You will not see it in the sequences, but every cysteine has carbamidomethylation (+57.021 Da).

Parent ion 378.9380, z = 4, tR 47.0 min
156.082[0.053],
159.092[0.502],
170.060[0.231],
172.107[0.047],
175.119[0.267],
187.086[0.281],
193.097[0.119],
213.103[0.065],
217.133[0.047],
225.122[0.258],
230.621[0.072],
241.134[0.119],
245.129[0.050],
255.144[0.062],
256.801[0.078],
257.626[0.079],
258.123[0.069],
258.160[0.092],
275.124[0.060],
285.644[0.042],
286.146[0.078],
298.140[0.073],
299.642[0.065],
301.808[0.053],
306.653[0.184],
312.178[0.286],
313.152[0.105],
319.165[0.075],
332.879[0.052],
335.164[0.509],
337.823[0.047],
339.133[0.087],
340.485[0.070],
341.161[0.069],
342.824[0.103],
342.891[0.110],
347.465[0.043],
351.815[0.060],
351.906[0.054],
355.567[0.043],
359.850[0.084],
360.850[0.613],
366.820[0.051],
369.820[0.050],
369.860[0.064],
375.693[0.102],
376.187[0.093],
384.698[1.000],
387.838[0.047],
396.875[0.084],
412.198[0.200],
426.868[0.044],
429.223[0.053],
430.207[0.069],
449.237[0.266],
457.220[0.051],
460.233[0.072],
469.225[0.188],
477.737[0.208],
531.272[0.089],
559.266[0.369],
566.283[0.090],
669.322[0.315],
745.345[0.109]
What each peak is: y(1) +R = 175.119; y(2) +H = 312.178; y(3) +H = 449.237; y(3)^2+ = 225.122; y(4)^2+ +Y = 306.653; y(5) +G = 669.322; y(5)^2+ = 335.164; y(6)^2+ +V = 384.698; y(6)^3+ = 256.801; y(7)^2+ +W = 477.737; b(2) +FP = 245.129; b(5) +GWA = 559.266; b(6) +W = 745.345; y(4)-17^2+ = 298.140; y(6)-17^2+ = 376.187; y(7)-17^2+ = 469.225; a(2) = 217.133; a(5) = 531.272; int. WA = 258.123; int. HH = 275.124; int. PGW = 341.161; int. PGWA = 412.198; int. VGYH = 457.220; imm(W) = 159.092
Peptide candidates:
- FPGWAWVGYHHR - 99%
Monoisotopic mass: 1511.7211 Da; Matched intensity: 59%; Backbone bonds with an ion: 8 of 11; Precursor neutral mass: 1511.723 Da; Order not shown by the fragments: F1-P2, G3-A5

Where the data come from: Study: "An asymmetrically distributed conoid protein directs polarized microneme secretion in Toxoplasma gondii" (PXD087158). Sample from Toxoplasma gondii ME49. Biotinylated proteins enriched on streptavidin magnetic beads, separated by SDS-PAGE, in-gel reduced, alkylated and trypsin-digested; peptides analysed by LC-MS/MS on Orbitrap Astral and Orbitrap Eclipse. Sample details: extract: streptavidin enrichment of biotinylated proteins, in-gel tryptic digest. Enzyme used for proteolysis: trypsin.